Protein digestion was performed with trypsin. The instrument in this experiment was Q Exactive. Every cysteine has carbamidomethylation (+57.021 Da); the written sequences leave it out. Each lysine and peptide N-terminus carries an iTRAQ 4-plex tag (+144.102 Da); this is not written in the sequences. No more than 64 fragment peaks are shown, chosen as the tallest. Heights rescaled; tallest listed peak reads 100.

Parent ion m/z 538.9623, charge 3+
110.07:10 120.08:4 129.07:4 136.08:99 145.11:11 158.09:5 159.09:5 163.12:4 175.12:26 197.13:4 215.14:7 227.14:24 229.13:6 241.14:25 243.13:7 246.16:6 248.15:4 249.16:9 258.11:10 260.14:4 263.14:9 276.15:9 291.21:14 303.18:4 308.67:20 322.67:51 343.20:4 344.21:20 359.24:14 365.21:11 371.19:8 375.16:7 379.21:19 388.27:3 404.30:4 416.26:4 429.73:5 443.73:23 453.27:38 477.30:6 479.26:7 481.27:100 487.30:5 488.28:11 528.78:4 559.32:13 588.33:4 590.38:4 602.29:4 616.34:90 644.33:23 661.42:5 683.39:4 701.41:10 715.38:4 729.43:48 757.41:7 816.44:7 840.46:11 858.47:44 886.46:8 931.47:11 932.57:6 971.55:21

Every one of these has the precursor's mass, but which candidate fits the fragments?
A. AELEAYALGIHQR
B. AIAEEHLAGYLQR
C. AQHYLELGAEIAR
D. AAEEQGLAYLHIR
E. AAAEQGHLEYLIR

Which one? C, AQHYLELGAEIAR.

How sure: 0.99
Identified fragments:
immonium H 110.07
internal GA 129.07
immonium Y 136.08
whole tag 145.11
y1-NH3 158.09
y1 175.12
internal LE-CO 215.14
y2-NH3 229.13
b3^2 241.14
internal LE 243.13
y2 246.16
internal GAE 258.11
b4^2 322.67
b2 344.21
y3 359.24
internal ELGA 371.19
b5^2 379.21
y8^2 429.73
b6^2 443.73
a3 453.27
b3 481.27
y4 488.28
b8^2 528.78
y5 559.32
y6 616.34
b4 644.33
y7 729.43
b5 757.41
y8-H2O 840.46
y8 858.47
b6 886.46
y9 971.55